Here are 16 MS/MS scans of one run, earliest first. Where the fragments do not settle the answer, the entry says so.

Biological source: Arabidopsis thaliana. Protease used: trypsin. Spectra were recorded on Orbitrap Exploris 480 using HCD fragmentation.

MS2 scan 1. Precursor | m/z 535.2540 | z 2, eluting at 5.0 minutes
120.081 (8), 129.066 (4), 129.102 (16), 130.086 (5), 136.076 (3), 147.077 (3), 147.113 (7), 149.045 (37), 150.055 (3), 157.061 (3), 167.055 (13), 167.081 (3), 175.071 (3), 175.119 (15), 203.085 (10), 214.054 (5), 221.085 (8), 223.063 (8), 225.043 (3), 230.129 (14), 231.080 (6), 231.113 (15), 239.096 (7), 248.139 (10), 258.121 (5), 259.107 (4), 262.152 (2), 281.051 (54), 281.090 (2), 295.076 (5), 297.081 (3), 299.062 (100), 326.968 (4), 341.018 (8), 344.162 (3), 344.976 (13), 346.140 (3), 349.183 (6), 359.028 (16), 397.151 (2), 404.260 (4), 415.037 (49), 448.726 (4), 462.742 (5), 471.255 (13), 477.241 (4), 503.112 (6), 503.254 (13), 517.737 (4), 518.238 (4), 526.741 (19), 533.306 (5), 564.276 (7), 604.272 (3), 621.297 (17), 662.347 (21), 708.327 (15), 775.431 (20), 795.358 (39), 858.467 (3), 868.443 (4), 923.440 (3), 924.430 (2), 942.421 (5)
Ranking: {"M(ox)M(ox)IEETKR": "probable"}
Molecular formula: C42H76N12O16S2
Bonds covered: 5 of 7
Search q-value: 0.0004
Fragment ions: 175.12 is y1, 231.08 is b2-CH4SO, 295.08 is b2, 344.16 is b3-CH4SO, 404.26 is y3, 503.25 is parent-CH4SO²⁺, 526.74 is parent-NH3²⁺, 533.31 is y4, 662.35 is y5, 775.43 is y6, 858.47 is y7-CH4SO

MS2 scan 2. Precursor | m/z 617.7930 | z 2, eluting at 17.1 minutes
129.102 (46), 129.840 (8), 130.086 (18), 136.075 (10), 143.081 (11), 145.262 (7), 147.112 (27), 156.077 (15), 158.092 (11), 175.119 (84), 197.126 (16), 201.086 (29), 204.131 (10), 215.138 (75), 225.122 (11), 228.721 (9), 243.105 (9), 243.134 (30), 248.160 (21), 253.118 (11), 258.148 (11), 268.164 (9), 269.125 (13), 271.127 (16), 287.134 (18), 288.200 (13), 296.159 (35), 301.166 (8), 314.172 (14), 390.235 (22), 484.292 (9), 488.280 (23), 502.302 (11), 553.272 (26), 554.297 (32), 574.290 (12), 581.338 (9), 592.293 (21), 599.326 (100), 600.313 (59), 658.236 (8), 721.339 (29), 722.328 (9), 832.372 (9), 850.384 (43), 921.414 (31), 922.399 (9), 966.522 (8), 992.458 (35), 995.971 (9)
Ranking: {"ELAAEESDGSVK": "confident"}
Molecular formula: C50H83N13O23
Bonds covered: 8 of 11
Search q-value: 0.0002
Fragment ions: 129.10 is y1-H2O, 130.09 is y1-NH3, 147.11 is y1, 215.14 is a2, 225.12 is b2-H2O, 243.13 is b2, 296.16 is b3-H2O, 314.17 is b3, 390.24 is y4, 553.27 is y11²⁺, 574.29 is y6-H2O, 592.29 is y6, 721.34 is y7, 832.37 is y8-H2O, 850.38 is y8, 921.41 is y9, 992.46 is y10

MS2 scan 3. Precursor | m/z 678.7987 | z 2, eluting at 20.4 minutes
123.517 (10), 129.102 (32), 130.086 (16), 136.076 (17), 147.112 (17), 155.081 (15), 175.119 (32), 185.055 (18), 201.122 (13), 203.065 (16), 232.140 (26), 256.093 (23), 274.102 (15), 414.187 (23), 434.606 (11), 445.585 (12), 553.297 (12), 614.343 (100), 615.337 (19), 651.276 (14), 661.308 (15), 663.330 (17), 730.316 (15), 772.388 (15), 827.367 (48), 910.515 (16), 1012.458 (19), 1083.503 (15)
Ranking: {"DSAADYAQTASEK": "probable"}
Molecular formula: C55H85N15O25
Bonds covered: 5 of 12
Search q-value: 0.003
Fragment ions: 129.10 is y1-H2O, 130.09 is y1-NH3, 136.08 is imm. Y, 147.11 is y1, 185.06 is b2-H2O, 203.07 is b2, 256.09 is b3-H2O, 274.10 is b3, 663.33 is y6, 1012.46 is y9, 1083.50 is y10

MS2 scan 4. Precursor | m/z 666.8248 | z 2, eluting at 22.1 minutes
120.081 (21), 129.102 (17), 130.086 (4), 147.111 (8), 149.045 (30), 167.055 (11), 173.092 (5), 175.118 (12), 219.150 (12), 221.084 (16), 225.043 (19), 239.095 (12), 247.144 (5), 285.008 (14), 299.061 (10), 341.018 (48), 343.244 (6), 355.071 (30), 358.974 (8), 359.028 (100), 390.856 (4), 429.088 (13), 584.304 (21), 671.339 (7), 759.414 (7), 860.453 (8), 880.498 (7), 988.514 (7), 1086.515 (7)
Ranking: {"VFTANESPPDQK": "probable"}
Molecular formula: C58H89N15O21
Bonds covered: 4 of 11
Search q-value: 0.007
Fragment ions: 120.08 is imm. F, 129.10 is y1-H2O, 130.09 is y1-NH3, 147.11 is y1, 219.15 is a2, 247.14 is b2, 584.30 is y5, 671.34 is y6, 1086.52 is y10

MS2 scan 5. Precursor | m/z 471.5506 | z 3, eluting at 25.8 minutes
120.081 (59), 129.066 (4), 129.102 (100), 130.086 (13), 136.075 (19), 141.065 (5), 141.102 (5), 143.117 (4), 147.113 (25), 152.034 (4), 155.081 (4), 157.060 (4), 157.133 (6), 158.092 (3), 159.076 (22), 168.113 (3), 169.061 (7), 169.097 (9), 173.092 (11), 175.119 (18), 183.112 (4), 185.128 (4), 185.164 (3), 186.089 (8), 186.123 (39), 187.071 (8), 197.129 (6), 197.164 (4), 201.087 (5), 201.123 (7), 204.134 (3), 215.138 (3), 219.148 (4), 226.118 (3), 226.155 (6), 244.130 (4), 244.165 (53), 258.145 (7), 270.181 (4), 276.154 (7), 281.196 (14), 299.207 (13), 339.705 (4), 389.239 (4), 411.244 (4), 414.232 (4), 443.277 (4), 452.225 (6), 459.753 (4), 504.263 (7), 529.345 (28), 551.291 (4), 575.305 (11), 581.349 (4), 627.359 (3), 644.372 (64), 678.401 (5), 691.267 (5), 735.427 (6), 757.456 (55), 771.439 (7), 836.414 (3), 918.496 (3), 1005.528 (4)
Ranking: {"DADKM(ox)NFADIEK": "confident"}
Molecular formula: C59H93N15O23S
Bonds covered: 8 of 11
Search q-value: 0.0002
Fragment ions: 120.08 is imm. F, 129.10 is y1-H2O, 130.09 is y1-NH3, 147.11 is y1, 159.08 is a2, 169.06 is b2-H2O, 187.07 is b2, 258.15 is y2-H2O, 276.15 is y2, 389.24 is y3, 504.26 is y4, 575.31 is y5, 691.27 is b6, 836.41 is y7
Another precursor seems to contribute: AEYDEAGPGIVHR, 3+, precursor 471.90. Ions: 175.12 is y1, 201.09 is b2, 411.24 is y3, 581.35 is y5, 678.40 is y6, 735.43 is y7

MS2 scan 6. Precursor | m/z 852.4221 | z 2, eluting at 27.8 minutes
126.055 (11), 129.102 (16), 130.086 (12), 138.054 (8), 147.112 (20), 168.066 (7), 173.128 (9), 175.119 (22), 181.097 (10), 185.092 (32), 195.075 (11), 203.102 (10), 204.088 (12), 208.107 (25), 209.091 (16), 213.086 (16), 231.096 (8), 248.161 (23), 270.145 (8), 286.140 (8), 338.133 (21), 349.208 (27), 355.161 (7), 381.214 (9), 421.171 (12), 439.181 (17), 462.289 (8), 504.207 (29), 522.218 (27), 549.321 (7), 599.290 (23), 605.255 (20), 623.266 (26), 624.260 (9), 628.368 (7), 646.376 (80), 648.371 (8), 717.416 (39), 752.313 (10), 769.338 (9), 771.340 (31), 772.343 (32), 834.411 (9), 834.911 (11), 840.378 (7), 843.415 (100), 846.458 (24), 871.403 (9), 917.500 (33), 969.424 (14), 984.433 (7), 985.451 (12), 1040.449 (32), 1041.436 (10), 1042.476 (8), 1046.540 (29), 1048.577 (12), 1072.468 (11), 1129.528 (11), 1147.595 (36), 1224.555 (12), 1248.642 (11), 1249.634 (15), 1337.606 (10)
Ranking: {"QPETTTEAEAPSLTTK": "confident"}
Molecular formula: C71H118N18O30
Bonds covered: 13 of 15
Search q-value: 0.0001
Fragment ions: 129.10 is y1-H2O, 130.09 is y1-NH3, 147.11 is y1, 185.09 is internal-PS, 203.10 is internal-TT, 208.11 is b2-H2O, 209.09 is b2-NH3, 213.09 is internal-ET-H2O, 231.10 is internal-ET, 248.16 is y2, 338.13 is b3-NH3, 349.21 is y3, 355.16 is b3, 439.18 is b4-NH3, 462.29 is y4, 549.32 is y5, 628.37 is y6-H2O, 646.38 is y6, 717.42 is y7, 769.34 is b7-H2O, 840.38 is b8-H2O, 843.42 is parent-H2O²⁺, 846.46 is y8, 917.50 is y9, 969.42 is b9-H2O, 1040.45 is b10-H2O, 1041.44 is b10-NH3, 1046.54 is y10, 1147.60 is y11, 1224.56 is b12-H2O, 1248.64 is y12, 1337.61 is b13-H2O

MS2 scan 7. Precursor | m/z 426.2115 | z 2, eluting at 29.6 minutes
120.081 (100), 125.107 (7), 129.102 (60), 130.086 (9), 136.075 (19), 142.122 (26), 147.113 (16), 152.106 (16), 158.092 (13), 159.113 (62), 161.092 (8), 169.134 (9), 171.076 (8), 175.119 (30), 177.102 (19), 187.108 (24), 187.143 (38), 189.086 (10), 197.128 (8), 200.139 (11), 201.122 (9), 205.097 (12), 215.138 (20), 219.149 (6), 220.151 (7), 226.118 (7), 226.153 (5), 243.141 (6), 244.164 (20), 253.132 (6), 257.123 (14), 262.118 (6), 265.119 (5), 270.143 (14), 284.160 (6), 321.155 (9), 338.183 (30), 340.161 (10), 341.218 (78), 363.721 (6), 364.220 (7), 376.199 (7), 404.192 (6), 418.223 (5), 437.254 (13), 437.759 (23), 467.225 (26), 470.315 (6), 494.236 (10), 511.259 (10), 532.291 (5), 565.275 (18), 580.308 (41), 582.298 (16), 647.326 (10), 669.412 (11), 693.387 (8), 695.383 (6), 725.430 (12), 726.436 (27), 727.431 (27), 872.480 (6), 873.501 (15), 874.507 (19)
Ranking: {"GFAGTWGR": "likely"}
Fragment ions: 120.08 is imm. F, 158.09 is y1-NH3, 175.12 is y1, 177.10 is a2, 205.10 is b2, 418.22 is y3, 647.33 is y6

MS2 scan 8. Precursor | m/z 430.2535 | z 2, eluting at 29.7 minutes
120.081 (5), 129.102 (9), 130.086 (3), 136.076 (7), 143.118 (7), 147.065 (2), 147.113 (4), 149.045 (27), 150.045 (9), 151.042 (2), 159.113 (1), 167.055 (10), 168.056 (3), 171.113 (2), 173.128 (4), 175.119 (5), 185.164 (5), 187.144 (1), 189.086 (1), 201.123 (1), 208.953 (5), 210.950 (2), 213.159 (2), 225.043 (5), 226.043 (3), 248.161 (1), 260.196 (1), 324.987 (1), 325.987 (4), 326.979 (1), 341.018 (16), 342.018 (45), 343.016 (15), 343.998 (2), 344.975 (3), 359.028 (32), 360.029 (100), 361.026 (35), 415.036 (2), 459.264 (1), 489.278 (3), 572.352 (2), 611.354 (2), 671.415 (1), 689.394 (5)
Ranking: {"TSVLNGLR": "probable"}
Molecular formula: C36H66N12O12
Bonds covered: 4 of 7
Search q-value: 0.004
Organism: Arabidopsis thaliana
Fragment ions: 175.12 is y1, 189.09 is b2, 459.26 is y4, 572.35 is y5, 671.42 is y6

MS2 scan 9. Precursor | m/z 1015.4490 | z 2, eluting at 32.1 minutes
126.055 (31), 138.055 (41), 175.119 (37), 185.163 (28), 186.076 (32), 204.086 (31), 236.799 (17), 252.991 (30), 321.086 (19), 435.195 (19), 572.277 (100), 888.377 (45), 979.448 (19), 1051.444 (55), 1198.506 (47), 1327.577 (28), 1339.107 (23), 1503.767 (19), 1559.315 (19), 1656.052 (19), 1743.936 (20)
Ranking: {"VLSQQM(ox)EFYSNDPNADR": "probable"}
Molecular formula: C85H128N24O32S
Bonds covered: 5 of 16
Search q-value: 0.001
Fragment ions: 175.12 is y1, 185.16 is a2, 572.28 is y5, 888.38 is y8, 979.45 is b8, 1051.44 is y9, 1198.51 is y10

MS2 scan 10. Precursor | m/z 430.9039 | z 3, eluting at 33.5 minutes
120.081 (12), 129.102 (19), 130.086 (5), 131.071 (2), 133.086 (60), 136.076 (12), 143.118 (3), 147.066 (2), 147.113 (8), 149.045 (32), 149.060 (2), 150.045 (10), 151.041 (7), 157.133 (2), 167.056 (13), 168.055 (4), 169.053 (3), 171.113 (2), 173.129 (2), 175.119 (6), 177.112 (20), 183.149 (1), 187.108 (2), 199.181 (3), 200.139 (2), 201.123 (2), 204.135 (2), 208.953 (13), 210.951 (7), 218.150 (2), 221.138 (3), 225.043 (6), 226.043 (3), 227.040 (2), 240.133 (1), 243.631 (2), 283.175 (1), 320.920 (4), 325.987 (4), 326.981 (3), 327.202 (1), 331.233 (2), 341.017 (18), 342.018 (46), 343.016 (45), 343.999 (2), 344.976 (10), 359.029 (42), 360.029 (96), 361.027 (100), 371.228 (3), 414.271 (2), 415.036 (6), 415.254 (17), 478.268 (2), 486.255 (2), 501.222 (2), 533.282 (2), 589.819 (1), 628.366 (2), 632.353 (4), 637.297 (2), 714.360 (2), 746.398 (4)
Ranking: {"LKEDLDVM(ox)LAK": "probable"}
Molecular formula: C56H99N13O19S
Bonds covered: 7 of 10
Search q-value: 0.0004
Fragment ions: 129.10 is y1-H2O, 130.09 is y1-NH3, 147.11 is y1, 177.11 is b3-H2O²⁺, 200.14 is y2-H2O, 201.12 is y2-NH3, 218.15 is y2, 243.63 is b4²⁺, 331.23 is y3, 371.23 is b3, 414.27 is y4-CH4SO, 478.27 is y4, 486.26 is b4, 628.37 is y6-CH4SO, 714.36 is b6

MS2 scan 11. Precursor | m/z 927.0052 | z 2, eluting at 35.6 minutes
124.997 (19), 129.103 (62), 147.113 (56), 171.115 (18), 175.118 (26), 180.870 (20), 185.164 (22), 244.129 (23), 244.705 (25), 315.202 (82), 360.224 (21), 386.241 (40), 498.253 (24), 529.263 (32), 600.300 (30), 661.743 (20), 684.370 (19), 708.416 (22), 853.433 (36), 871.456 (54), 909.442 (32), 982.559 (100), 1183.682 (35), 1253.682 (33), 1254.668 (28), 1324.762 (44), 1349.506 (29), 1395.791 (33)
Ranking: {"KDDVAAATVPAETVVAPAK": "probable"}
Molecular formula: C81H137N21O28
Bonds covered: 8 of 18
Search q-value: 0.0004
Fragment ions: 129.10 is y1-H2O, 147.11 is y1, 171.12 is internal-VA, 244.13 is b2, 315.20 is y3, 386.24 is y4, 529.26 is b5, 600.30 is b6, 853.43 is b9-H2O, 871.46 is b9, 982.56 is y10, 1324.76 is y14, 1395.79 is y15

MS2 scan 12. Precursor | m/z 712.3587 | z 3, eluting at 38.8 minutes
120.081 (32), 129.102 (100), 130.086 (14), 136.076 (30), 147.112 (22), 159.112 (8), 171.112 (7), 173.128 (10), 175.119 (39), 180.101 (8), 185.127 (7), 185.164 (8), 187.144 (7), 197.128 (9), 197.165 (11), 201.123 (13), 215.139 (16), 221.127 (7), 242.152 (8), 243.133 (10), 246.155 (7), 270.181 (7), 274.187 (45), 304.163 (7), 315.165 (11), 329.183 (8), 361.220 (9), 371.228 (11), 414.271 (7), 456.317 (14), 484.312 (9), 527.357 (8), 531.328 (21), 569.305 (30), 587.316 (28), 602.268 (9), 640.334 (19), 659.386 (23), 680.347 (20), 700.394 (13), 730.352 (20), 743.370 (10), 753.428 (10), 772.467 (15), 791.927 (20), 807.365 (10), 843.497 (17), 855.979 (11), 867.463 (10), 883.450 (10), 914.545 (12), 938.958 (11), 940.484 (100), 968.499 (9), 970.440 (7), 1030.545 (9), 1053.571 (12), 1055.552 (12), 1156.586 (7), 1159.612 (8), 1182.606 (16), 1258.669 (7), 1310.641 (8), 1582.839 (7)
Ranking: {"VTEEGSQASSSSAAAIQGLSVR": "probable"}
Molecular formula: C86H147N27O36
Bonds covered: 9 of 21
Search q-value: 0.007
Fragment ions: 173.13 is a2, 175.12 is y1, 201.12 is b2, 274.19 is y2, 361.22 is y3, 531.33 is y5, 659.39 is y6, 772.47 is y7, 843.50 is y8, 914.55 is y9
Another precursor seems to contribute: KIEIPLPNEQSR, 2+, precursor 712.40. Ions: 371.23 is b3, 484.31 is b4, 730.35 is y6, 940.48 is y8, 1053.57 is y9, 1182.61 is y10

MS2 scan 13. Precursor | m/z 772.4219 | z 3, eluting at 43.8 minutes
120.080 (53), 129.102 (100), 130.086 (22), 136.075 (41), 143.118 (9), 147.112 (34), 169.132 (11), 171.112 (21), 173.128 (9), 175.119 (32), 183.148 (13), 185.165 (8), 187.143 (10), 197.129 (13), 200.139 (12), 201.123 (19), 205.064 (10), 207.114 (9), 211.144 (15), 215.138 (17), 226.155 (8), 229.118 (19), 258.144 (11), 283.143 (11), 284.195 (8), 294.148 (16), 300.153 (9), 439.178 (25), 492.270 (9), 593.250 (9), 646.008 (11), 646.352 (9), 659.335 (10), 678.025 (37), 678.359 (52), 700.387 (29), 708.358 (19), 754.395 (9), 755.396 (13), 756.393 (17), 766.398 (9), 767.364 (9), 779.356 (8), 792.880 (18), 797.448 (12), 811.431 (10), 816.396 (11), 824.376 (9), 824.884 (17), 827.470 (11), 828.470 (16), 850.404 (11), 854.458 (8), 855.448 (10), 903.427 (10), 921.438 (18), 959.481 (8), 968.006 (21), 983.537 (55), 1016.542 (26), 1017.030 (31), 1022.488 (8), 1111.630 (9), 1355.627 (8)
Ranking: {"LGLPPEDPATAAAKPSVPVVEEK": "probable"}
Molecular formula: C104H171N25O34
Bonds covered: 8 of 22
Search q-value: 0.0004
Fragment ions: 129.10 is y1-H2O, 130.09 is y1-NH3, 143.12 is a2, 147.11 is y1, 171.11 is b2, 258.14 is y2-H2O, 284.20 is b3, 439.18 is internal-PPED, 492.27 is y9²⁺, 678.03 is y20³⁺, 678.36 is y20³⁺ M+1, 700.39 is y6, 797.45 is y16²⁺, 959.48 is y19-NH3²⁺, 968.01 is y19²⁺, 983.54 is y9, 1016.54 is y20²⁺, 1111.63 is y10

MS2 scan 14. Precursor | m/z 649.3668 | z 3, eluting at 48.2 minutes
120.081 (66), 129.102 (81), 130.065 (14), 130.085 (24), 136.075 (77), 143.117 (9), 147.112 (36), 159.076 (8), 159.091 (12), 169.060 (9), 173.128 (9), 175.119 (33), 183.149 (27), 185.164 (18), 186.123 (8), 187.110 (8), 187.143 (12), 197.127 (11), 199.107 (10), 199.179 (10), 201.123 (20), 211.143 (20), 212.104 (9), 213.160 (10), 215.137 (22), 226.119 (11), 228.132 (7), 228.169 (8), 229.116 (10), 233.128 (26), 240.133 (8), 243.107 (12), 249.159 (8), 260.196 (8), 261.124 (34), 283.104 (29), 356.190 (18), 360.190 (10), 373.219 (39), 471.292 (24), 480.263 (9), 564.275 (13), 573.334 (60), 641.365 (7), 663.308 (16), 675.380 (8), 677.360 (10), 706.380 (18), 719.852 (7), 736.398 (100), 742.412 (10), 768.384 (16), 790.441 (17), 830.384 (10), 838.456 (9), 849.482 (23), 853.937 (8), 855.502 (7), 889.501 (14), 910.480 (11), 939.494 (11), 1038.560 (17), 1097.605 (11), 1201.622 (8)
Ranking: {"VKNWITINQLYTVPTR": "confident"}
Molecular formula: C90H144N24O24
Bonds covered: 9 of 15
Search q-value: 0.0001
Fragment ions: 136.08 is imm. Y, 159.09 is imm. W, 175.12 is y1, 187.11 is y3²⁺, 211.14 is b2-NH3, 228.13 is y4-NH3²⁺, 228.17 is b2, 356.19 is y3-NH3, 360.19 is y6-NH3²⁺, 373.22 is y3, 480.26 is y8-H2O²⁺, 573.33 is y5, 641.37 is b5, 736.40 is y6, 742.41 is b6, 849.48 is y7, 855.50 is b7, 1097.61 is b9

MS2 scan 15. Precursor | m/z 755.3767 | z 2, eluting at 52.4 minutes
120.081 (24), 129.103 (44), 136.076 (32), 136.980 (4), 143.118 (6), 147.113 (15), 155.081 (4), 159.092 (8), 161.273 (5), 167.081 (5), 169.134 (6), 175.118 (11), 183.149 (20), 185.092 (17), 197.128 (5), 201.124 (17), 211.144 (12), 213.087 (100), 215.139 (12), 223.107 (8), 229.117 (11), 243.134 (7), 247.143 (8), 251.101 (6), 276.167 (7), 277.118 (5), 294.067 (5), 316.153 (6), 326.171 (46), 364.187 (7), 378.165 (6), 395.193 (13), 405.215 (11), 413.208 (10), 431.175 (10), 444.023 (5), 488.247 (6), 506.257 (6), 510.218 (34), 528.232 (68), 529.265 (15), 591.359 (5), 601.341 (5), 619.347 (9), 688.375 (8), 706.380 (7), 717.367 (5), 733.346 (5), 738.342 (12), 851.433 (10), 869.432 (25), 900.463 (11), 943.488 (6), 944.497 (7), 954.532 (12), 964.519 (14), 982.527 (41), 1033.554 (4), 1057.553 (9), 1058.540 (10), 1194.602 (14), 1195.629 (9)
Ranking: {"SDLPDYIVPFDTK": "probable"}
Molecular formula: C70H104N14O23
Bonds covered: 5 of 12
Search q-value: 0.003
Fragment ions: 120.08 is imm. F, 129.10 is y1-H2O, 136.08 is imm. Y, 147.11 is y1, 316.15 is b3, 326.17 is internal-DLP, 395.19 is b4-H2O, 413.21 is b4, 510.22 is b5-H2O, 528.23 is b5, 688.38 is y6-H2O, 706.38 is y6, 964.52 is y8-H2O, 982.53 is y8, 1194.60 is y10

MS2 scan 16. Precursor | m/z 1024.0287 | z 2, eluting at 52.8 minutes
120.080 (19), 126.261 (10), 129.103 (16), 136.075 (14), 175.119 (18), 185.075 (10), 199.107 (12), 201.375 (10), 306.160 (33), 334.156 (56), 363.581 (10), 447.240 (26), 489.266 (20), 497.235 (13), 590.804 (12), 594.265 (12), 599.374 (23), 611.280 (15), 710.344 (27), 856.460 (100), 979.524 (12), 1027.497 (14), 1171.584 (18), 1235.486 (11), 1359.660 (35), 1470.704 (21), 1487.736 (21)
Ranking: {"WFLLQSTSDIPGNVENVK": "probable"}
Molecular formula: C93H143N23O29
Bonds covered: 7 of 17
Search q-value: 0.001
Fragment ions: 120.08 is imm. F, 129.10 is y1-H2O, 306.16 is a2, 334.16 is b2, 447.24 is b3, 489.27 is y4, 497.24 is internal-PGNVE, 611.28 is internal-PGNVEN, 856.46 is y8, 1171.58 is y11, 1359.66 is y13, 1470.70 is y14-NH3, 1487.74 is y14